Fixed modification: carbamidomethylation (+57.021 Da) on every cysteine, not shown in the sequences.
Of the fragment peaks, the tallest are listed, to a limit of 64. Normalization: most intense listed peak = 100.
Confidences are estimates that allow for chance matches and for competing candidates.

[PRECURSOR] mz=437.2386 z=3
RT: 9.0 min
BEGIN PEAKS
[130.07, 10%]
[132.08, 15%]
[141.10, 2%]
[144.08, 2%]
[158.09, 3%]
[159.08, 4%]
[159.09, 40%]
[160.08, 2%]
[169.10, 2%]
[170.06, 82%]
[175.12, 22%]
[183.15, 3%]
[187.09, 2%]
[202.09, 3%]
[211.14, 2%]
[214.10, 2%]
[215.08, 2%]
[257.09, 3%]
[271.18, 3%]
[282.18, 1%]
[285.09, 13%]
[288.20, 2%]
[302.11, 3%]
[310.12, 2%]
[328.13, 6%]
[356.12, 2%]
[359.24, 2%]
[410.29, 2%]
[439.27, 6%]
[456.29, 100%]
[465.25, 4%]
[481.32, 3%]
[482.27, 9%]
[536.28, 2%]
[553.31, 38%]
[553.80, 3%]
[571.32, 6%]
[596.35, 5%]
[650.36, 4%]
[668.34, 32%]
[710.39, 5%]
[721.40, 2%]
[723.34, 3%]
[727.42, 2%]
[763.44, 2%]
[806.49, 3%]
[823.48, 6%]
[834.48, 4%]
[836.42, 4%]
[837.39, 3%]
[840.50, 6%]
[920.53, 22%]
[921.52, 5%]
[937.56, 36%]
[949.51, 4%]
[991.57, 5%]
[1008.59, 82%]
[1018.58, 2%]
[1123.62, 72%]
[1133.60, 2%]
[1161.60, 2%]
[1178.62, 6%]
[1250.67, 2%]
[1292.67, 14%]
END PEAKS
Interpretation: WDAPLRDPALR - firm, 99%
PTMs: none
Chemical formula: C59H92N18O16
Bonds covered: 10 of 10
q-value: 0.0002
Observed mass: 1308.694 Da
Labelled peaks: 456.29 [y4], 1008.59 [y9], 1123.62 [y10], 159.09 [imm. W], 553.31 [y5-H2O], 937.56 [y8], 175.12 [y1], 920.53 [y8-NH3], 482.27 [PLRD internal], 439.27 [y4-NH3], 823.48 [y7-NH3], 840.50 [y7], 571.32 [y5], 991.57 [y9-NH3], 710.39 [y6-NH3], 650.36 [PLRDPA internal], 271.18 [y2-NH3], 158.09 [y1-NH3], 302.11 [b2], 553.80 [y10-NH3++], 183.15 [PL-CO internal], 837.39 [b7-NH3], 727.42 [y6], 169.10 [AP internal], 211.14 [PL internal], 141.10 [AP-CO internal], 288.20 [y2], 359.24 [y3], 282.18 [APL internal]

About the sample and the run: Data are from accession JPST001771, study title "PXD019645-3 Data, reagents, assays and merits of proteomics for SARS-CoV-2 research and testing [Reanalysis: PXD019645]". Sample conditions: material: cells. The protein sample was treated with trypsin for digestion. What were the spectra measured on? Orbitrap Fusion Lumos.